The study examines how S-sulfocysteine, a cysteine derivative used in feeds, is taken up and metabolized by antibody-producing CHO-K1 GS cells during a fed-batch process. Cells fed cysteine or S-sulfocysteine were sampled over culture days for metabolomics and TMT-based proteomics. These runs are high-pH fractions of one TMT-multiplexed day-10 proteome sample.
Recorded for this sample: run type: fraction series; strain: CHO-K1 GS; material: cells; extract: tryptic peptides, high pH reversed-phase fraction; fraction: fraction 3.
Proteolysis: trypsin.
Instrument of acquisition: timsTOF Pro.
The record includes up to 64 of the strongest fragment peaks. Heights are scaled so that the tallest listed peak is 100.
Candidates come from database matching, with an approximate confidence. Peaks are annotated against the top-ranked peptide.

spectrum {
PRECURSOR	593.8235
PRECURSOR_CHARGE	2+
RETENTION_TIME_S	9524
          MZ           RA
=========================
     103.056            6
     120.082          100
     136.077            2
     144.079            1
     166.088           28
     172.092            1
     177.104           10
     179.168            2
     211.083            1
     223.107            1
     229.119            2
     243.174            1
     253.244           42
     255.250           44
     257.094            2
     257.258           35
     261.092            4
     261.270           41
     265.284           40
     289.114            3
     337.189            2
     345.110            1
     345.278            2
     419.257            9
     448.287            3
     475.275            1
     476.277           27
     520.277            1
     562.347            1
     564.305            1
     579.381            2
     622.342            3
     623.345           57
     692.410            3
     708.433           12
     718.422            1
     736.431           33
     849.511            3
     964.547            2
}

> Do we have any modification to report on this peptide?
The answer is yes: a TMTpro tag on the N-terminus.

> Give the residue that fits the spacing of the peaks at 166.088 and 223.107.
The gap comes to 57.019. The residue that fits is glycine (G), residue mass 57.021.

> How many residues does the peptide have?
Its length is 8 residues.

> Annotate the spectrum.
- y1, 166.088
- y2, 223.107
- y5, 564.305
- b1, 419.257
- b2, 476.277
- b3, 623.345
- b4, 736.431
- b5, 849.511
- b6, 964.547
- b4-H2O, 718.422
- a2, 448.287
- a4, 708.433
- int. LD, 229.119
- imm(F), 120.082

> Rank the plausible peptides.
(tmtpro)-NGFLLDGF
Confidence: high, 99%
Could also be: none in contention

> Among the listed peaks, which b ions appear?
b1, b2, b3, b4, b5 and b6.

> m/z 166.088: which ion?
Ion: y1. m/z: 166.088. Corresponds to the last residue (F), charge 1+.

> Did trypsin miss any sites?
Missed cleavages: none.